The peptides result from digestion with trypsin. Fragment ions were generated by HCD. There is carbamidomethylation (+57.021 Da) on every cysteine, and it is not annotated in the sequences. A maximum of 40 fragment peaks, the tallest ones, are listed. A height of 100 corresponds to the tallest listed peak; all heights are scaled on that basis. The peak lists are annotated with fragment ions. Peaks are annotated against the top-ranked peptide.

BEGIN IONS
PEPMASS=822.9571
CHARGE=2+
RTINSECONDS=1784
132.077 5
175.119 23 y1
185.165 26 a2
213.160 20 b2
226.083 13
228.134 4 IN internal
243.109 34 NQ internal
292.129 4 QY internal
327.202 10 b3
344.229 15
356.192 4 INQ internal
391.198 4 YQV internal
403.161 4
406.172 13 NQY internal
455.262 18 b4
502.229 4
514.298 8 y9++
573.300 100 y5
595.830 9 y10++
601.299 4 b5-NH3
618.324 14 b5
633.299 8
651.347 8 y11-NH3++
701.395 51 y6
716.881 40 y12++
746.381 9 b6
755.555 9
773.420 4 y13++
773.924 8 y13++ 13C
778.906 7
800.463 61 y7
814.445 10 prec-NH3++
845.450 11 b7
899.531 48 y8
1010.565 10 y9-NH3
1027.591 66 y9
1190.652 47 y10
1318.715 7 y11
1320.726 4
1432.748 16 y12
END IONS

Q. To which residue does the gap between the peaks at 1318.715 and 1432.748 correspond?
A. The two peaks differ by 114.033; this matches asparagine (N), residue mass 114.043.

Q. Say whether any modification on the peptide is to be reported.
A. No, there is none to report.

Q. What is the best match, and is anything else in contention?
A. VINQYQVVKPTAER
Match probability: 0.99

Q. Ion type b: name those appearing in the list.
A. b2, b3, b4, b5, b6 and b7.

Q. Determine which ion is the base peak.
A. m/z 573.300 is labelled y5, which refers to the last 5 residues (PTAER), charge 1+.

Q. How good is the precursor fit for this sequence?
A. The calculated m/z equals 822.9570; accordingly, the error equals +0.1 ppm.

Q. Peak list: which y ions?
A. y1, y5, y6, y7, y8, y9, y10, y11, y12 and y13.